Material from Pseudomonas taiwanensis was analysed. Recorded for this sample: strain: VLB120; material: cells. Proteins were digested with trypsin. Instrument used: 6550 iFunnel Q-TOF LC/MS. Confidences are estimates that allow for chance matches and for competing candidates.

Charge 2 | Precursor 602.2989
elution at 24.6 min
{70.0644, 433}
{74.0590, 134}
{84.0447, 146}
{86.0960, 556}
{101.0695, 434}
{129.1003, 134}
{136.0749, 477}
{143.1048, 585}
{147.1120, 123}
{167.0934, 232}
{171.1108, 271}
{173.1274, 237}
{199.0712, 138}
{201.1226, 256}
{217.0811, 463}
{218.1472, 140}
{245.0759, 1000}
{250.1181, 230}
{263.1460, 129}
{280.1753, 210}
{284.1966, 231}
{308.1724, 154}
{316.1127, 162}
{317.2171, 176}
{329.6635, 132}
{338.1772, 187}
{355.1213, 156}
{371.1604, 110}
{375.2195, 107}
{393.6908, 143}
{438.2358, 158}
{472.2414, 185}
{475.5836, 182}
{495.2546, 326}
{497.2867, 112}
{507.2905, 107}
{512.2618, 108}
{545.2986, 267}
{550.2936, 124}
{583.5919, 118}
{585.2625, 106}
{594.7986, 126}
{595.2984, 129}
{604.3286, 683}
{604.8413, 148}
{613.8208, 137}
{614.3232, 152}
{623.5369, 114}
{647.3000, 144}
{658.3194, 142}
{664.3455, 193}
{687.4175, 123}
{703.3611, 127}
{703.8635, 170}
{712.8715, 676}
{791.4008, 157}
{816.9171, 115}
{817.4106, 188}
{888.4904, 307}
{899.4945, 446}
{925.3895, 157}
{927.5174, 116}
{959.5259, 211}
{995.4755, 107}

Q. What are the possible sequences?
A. DEAGGSAWLVAK, probability 99%

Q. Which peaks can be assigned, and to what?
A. {"84.04": "immonium E-H2O", "86.10": "immonium L/I", "129.10": "y1-H2O", "147.11": "y1", "201.12": "y2-NH3", "217.08": "a2", "218.15": "y2", "245.08": "b2", "284.20": "LVA internal", "316.11": "b3", "317.22": "y3", "355.12": "b4-H2O", "687.42": "y6", "888.49": "y9", "959.53": "y10"}

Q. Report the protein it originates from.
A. Pyruvate kinase (pyk, A0A7L9GLU0), residues 210 to 221.

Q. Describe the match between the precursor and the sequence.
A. -8.2 ppm, based on a calculated m/z of 602.3039.